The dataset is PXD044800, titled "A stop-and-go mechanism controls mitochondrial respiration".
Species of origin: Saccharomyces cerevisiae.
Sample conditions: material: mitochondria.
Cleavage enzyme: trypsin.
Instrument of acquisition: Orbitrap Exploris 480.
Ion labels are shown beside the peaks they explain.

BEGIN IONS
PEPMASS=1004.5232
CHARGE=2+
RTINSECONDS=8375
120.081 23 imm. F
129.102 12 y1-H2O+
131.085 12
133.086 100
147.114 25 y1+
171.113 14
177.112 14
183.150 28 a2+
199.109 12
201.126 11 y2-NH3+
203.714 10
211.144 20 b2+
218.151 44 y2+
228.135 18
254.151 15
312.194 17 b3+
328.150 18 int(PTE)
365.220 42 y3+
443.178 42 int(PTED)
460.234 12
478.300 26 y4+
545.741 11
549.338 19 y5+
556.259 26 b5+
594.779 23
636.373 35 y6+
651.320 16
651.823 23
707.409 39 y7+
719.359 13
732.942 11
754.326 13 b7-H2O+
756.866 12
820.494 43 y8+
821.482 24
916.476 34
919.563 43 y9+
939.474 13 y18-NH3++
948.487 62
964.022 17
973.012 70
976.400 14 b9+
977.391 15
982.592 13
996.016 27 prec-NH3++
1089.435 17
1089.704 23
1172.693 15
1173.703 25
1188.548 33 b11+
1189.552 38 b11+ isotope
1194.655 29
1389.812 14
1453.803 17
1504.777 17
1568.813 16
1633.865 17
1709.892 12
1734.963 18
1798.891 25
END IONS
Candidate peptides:
* LPTEDSEM[Oxidation]GLVLASALFAK, probability 0.99
PTMs: oxidation on M8
Monoisotopic mass: 2007.0234 Da
Precursor error: +4.2 ppm
Bond coverage: 13 of 18
Protein match: NADH-cytochrome b5 reductase 2 (MCR1, P36060)
Residues: 75-93
Organism: Saccharomyces cerevisiae
Neutral mass: 2007.032 Da
Order not shown by the fragments: L1-P2, E4-D5, S6-G9